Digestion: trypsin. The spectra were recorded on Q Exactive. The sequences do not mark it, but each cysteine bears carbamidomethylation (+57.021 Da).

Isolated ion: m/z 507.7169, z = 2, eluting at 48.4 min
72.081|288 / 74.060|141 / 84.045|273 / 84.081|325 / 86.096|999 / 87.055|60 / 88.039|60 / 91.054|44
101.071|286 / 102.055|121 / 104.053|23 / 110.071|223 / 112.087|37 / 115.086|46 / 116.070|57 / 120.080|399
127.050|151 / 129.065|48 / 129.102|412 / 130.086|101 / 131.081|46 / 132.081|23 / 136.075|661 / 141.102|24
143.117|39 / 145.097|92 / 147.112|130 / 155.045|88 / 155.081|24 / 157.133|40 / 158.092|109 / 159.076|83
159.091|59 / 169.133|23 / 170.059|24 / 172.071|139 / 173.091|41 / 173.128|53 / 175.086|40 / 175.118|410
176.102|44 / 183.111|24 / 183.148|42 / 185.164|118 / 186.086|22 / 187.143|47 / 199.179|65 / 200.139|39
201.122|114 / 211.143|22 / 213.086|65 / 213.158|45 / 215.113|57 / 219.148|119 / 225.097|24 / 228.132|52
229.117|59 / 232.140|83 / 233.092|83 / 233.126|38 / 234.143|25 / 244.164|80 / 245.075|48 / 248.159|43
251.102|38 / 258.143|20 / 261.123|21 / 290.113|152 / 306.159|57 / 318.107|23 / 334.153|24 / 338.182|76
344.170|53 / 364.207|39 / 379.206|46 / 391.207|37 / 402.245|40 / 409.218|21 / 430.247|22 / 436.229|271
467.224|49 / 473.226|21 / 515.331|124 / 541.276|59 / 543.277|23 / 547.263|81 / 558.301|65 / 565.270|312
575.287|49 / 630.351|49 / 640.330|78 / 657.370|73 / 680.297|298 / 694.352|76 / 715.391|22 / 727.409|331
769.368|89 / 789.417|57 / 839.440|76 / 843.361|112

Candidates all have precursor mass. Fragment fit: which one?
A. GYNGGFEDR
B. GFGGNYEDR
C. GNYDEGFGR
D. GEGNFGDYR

C fits best.

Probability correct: 99%
Interpreted peaks: y1 175.118; y2 232.140; y3 379.206; y4 436.229; y5 565.270; y6 680.297; y7 843.361; b2 172.071; y1-NH3 158.092; y2-NH3 215.113; y5-H2O 547.263; b2-NH3 155.045; b3-NH3 318.107; E-H2O immonium 84.045; N immonium 87.055; D immonium 88.039; E immonium 102.055; R-NH3 immonium 112.087; F immonium 120.080; Y immonium 136.075